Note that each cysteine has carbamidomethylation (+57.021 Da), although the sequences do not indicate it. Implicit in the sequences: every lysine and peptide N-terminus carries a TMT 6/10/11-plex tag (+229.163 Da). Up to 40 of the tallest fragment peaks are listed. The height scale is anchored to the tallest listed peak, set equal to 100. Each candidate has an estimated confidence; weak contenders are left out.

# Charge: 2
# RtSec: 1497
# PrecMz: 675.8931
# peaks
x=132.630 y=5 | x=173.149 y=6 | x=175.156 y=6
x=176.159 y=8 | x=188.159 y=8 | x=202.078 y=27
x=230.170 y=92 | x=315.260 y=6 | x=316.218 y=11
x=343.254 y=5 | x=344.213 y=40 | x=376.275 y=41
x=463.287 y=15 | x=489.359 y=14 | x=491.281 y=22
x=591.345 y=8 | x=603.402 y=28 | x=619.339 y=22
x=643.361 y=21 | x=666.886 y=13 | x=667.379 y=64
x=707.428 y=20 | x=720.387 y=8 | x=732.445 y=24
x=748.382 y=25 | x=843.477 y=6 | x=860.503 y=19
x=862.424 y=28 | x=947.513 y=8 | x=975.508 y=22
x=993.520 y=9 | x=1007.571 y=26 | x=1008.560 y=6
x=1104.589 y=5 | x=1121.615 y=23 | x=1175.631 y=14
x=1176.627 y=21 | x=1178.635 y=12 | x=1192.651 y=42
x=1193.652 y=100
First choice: NFQENLK
Probability: 99%
Close rivals: none close
Modified residues: only the fixed ones | Formula: C55[13C]8H101N13[15N]2O17 | Theoretical neutral mass: 1349.7709 Da | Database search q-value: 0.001 | Protein match: Sec translocon accessory complex subunit YajC (yajC, A0A411DI28) | Location: 45-51
Interpreted peaks: whole tag 230.170, a1 316.218, b1 344.213, y1 376.275, a2 463.287, y2 489.359, b2 491.281, a3 591.345, y3 603.402, b3 619.339, prec-H2O++ 666.886, prec-NH3++ 667.379, a4 720.387, y4 732.445, b4 748.382, y5-NH3 843.477, y5 860.503, b5 862.424, a6 947.513, b6 975.508, y6 1007.571

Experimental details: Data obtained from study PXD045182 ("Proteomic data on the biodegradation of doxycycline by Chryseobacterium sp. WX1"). The sample comes from Chryseobacterium sp. P567. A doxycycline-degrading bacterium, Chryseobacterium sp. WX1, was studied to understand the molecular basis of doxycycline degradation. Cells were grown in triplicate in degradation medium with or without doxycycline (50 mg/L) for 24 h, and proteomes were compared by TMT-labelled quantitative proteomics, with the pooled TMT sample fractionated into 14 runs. Sample conditions: strain: WX1; material: cells; time: 24 h; medium: doxycycline degradation medium. For digestion, trypsin was used. Which instrument and fragmentation? Orbitrap Exploris 480 and HCD.